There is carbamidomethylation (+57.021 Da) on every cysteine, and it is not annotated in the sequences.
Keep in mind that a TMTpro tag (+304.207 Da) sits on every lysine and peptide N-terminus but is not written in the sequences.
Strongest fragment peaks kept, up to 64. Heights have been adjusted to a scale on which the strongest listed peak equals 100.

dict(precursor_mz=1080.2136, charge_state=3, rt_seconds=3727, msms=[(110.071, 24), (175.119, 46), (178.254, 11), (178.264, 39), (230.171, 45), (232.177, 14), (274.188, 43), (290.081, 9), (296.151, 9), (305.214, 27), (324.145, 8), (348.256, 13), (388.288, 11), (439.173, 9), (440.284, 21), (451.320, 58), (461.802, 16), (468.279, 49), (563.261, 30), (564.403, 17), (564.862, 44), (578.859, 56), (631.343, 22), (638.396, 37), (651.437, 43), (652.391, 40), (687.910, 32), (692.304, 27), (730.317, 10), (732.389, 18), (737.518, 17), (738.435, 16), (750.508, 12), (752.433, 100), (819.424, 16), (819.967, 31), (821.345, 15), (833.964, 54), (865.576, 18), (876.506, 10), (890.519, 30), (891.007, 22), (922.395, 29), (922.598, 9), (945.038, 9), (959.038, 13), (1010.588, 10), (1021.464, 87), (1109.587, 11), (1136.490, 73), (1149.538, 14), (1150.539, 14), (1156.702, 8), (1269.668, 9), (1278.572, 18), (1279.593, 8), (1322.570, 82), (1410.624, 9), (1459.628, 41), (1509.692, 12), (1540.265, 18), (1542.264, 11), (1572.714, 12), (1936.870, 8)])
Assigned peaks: [(175.12, "y1"), (274.19, "y2"), (563.26, "y4"), (692.30, "y5"), (821.35, "y6"), (922.40, "y7"), (1021.46, "y8"), (1136.49, "y9"), (1322.57, "y10"), (1459.63, "y11"), (730.32, "y11(2+)"), (1572.71, "y12"), (737.52, "b1"), (865.58, "b2"), (922.60, "b3"), (461.80, "b3(2+)"), (1156.70, "b5"), (578.86, "b5(2+)"), (652.39, "b6(2+)"), (687.91, "b7(2+)"), (752.43, "b8(2+)"), (833.96, "b9(2+)"), (959.04, "b11(2+)"), (1109.59, "b13(2+)"), (290.08, "int(EC)"), (296.15, "int(HW-28)"), (324.15, "int(HW)"), (439.17, "int(HWD)"), (110.07, "immonium H"), (305.21, "cleaved tag")]
Likeliest peptide: KQGPHFAEYLHWDVTEECEVR (99%)
Calculated mass: 3237.6163 Da
Intensity explained: 57%
Measured neutral mass: 3237.619 Da
Likely interfering peptide: YYTSASGDEMVSLK (2+, m/z 1080.07): y1 451.32, y2 564.40, b2 631.34, y3 651.44, b3 732.39, y4 750.51, b4 819.42, y6 1010.59, b8 1149.54, y9 1269.67

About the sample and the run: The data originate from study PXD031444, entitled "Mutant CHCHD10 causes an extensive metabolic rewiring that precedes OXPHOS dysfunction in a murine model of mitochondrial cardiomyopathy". Material from Mus musculus was analysed. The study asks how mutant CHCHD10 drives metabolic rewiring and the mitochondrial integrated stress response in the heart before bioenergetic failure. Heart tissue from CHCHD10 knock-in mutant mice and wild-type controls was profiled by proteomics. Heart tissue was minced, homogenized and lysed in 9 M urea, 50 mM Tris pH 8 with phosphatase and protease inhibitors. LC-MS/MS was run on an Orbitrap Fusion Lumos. Sample details: material: heart. The protein sample was treated with trypsin for digestion. Acquired on Orbitrap Fusion Lumos with HCD.